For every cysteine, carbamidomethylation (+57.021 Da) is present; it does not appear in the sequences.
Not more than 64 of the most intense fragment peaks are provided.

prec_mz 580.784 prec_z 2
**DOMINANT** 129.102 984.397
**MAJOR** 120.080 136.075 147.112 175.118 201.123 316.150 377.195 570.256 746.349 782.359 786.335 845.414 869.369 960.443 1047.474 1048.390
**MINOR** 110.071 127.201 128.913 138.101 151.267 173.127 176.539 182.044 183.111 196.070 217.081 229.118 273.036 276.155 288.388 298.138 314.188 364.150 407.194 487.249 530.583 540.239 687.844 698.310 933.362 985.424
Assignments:
m/z 147.112: y1+
m/z 276.155: y2+
m/z 487.249: y5+
m/z 746.349: y7+
m/z 845.414: y8+
m/z 960.443: y9+
m/z 1047.474: y10+
m/z 201.123: b2+
m/z 316.150: b3+
m/z 129.102: y1-H2O+
m/z 183.111: b2-H2O+
m/z 298.138: b3-H2O+
m/z 173.127: a2+
Best candidate: LSDVMQGGPEK (secure)
Chemical formula: C48H81N13O18S
Share of listed intensity explained: 43%
Cleavages seen: 7 of 10
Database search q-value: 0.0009
Protein match: Uncharacterized protein (Fjoh_3584, A5FDW7)
Position in protein: 261-271
Taxon: Flavobacterium johnsoniae
Order taken from the database: M5-Q6, G7-P9
Probable second peptide in the scan: IDM(+15.99)SEYMEK, charge 2, m/z 581.24; its peaks: b2+ 229.118, y3+ 407.194, y4+ 570.256, y6+ 786.335, y7+ 933.362, y8+ 1048.390

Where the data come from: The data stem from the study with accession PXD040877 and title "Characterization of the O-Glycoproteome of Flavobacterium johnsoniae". Derived from Flavobacterium johnsoniae UW101. Conditions of this sample: strain: UW101; extract: SDS-PAGE gel bands, trypsin digest. The enzyme used for digestion was trypsin. Spectrometer: Orbitrap Fusion Lumos.